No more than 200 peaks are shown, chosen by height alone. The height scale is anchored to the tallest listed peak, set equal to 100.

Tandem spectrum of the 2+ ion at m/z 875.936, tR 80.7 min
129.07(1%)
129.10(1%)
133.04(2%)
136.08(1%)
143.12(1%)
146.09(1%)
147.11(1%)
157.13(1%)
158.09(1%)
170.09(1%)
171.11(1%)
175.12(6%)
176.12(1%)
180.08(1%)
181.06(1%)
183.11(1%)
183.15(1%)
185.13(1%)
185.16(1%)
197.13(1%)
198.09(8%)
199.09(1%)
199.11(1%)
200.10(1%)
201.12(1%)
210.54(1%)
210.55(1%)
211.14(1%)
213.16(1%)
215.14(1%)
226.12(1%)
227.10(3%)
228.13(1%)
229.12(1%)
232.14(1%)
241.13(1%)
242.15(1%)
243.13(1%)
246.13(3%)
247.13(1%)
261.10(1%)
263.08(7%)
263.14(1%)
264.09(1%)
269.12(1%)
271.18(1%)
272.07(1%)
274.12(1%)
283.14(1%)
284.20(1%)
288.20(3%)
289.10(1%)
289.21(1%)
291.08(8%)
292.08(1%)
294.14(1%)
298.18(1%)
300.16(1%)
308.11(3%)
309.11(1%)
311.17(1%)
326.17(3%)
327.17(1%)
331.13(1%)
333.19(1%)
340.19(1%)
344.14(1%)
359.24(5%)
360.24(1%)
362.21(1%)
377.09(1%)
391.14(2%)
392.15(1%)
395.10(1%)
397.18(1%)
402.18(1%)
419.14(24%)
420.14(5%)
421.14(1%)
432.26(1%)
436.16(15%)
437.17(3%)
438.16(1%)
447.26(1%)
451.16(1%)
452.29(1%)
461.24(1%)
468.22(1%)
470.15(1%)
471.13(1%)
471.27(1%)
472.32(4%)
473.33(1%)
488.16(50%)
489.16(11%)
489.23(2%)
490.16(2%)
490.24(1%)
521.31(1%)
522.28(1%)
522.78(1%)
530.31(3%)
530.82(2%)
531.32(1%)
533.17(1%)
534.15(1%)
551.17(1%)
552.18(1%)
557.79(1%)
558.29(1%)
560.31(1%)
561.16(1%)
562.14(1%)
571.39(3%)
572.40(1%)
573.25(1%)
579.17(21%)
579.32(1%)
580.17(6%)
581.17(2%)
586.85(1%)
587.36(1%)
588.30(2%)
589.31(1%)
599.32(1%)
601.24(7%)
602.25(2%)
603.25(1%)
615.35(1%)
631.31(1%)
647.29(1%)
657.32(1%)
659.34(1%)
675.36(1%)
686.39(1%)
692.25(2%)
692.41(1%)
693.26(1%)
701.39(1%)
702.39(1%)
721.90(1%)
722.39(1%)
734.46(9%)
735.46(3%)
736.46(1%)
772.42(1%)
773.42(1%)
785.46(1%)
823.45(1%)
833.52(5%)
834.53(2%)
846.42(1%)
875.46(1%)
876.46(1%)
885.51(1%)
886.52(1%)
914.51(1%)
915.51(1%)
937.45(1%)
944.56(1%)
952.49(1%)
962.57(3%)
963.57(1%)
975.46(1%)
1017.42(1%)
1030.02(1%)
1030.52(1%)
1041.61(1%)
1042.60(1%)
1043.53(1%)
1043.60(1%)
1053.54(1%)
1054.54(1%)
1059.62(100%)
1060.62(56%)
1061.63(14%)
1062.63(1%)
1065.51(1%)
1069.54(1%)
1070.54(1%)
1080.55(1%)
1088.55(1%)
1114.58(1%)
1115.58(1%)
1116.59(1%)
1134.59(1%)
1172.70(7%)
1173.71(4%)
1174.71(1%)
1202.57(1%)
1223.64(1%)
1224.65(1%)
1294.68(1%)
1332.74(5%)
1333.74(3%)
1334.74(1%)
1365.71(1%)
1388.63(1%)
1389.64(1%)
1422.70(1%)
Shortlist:
- C(pyrocam)FQC(cam)LPEVYVLAIR, 0.75
Measured neutral mass: 1749.857 Da
Annotation:
m/z 133.04: Imm-C(cam)
m/z 136.08: Imm-Y
m/z 157.13: LA-CO internal
m/z 158.09: y1-NH3
m/z 175.12: y1
m/z 176.12: y1 isotope
m/z 183.15: LP-CO internal
m/z 185.13: LA internal
m/z 185.16: VL-CO internal
m/z 199.11: PE-CO internal
m/z 201.12: EV-CO internal
m/z 211.14: LP internal
m/z 213.16: VL internal
m/z 227.10: PE internal
m/z 229.12: EV internal
m/z 246.13: C(cam)L-CO internal
m/z 247.13: C(cam)L-CO internal isotope
m/z 261.10: QC(cam)-CO internal
m/z 263.08: a2
m/z 263.14: VY internal
m/z 264.09: a2 isotope
m/z 271.18: y2-NH3
m/z 274.12: C(cam)L internal
m/z 284.20: VLA internal
m/z 288.20: y2
m/z 289.10: QC(cam) internal
m/z 289.21: y2 isotope
m/z 291.08: b2
m/z 292.08: b2 isotope
m/z 326.17: PEV internal
m/z 327.17: PEV internal isotope
m/z 340.19: LPE internal
m/z 359.24: y3
m/z 360.24: y3 isotope
m/z 362.21: VYV internal
m/z 391.14: a3
m/z 392.15: a3 isotope
m/z 402.18: QC(cam)L internal
m/z 419.14: b3
m/z 420.14: b3 isotope
m/z 436.16: FQC(cam) internal
m/z 437.17: FQC(cam) internal isotope
m/z 447.26: YVLA internal
m/z 472.32: y4
m/z 473.33: y4 isotope
m/z 521.31: y9-H2O^2
m/z 530.31: y9^2
m/z 530.82: y9^2 isotope
m/z 531.32: y9^2 2nd isotope
m/z 551.17: a4
m/z 552.18: a4 isotope
m/z 561.16: b4-H2O
m/z 562.14: b4-NH3
m/z 571.39: y5
m/z 572.40: y5 isotope
m/z 579.17: b4
m/z 580.17: b4 isotope
m/z 586.85: y10^2
m/z 587.36: y10^2 isotope
m/z 588.30: PEVYV internal
m/z 589.31: PEVYV internal isotope
m/z 692.25: b5
m/z 693.26: b5 isotope
m/z 701.39: PEVYVL internal
m/z 702.39: PEVYVL internal isotope
m/z 721.90: y12-H2O^2
m/z 722.39: y12-H2O^2 isotope
m/z 734.46: y6
m/z 735.46: y6 isotope
m/z 736.46: y6 2nd isotope
m/z 833.52: y7
m/z 834.53: y7 isotope
m/z 944.56: y8-H2O
m/z 962.57: y8
m/z 963.57: y8 isotope
m/z 1017.42: b8
m/z 1041.61: y9-H2O
m/z 1042.60: y9-NH3
m/z 1043.60: y9-NH3 isotope
m/z 1059.62: y9
m/z 1060.62: y9 isotope
m/z 1061.63: y9 2nd isotope
m/z 1062.63: y9 3rd isotope
m/z 1172.70: y10
m/z 1173.71: y10 isotope
m/z 1174.71: y10 2nd isotope
m/z 1332.74: y11
m/z 1333.74: y11 isotope
m/z 1334.74: y11 2nd isotope

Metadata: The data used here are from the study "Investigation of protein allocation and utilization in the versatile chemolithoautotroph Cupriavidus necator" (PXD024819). Organism(s): Cupriavidus necator H16. Conditions of this sample: strain: H16 (DSM 428); genome: GCA_000009285.2; material: whole cells; setting: chemostat steady state; medium: minimal medium, ammonium limitation (fructose carbon source); dilution rate: 0.25 per hour. Protease for the digest: trypsin. Fragmentation: HCD; instrument: Q Exactive HF.